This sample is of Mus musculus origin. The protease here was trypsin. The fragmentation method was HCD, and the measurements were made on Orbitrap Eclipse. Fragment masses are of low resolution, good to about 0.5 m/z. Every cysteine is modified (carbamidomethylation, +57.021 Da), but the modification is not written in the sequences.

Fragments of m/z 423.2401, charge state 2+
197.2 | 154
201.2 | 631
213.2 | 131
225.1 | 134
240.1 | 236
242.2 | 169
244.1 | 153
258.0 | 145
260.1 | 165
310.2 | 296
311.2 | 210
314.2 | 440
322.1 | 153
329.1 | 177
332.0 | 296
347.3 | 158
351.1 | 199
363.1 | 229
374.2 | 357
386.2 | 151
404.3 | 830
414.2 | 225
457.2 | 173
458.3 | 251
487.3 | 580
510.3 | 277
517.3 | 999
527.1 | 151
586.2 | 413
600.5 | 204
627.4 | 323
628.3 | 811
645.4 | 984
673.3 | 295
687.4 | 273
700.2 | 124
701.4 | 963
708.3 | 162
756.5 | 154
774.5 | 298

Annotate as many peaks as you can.
517.3  y5
645.4  y6
404.3  y4
201.2  b2
586.2  b6
774.5  y7
414.2  precursor-H2O(2+)
329.1  b3
242.2  y2-H2O
260.1  y2
347.3  y3
386.2  y4-H2O

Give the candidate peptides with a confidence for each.
AEQLGSLK (high)

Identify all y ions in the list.
y2, y3, y4, y5, y6 and y7.

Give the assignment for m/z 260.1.
The ion y2 accounts for m/z 260.1: the last 2 residues (LK), charge 1+.

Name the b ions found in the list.
b2, b3 and b6.

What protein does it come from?
Nuclear pore complex protein Nup133 (Nup133, Q8R0G9), residues 1127 to 1134.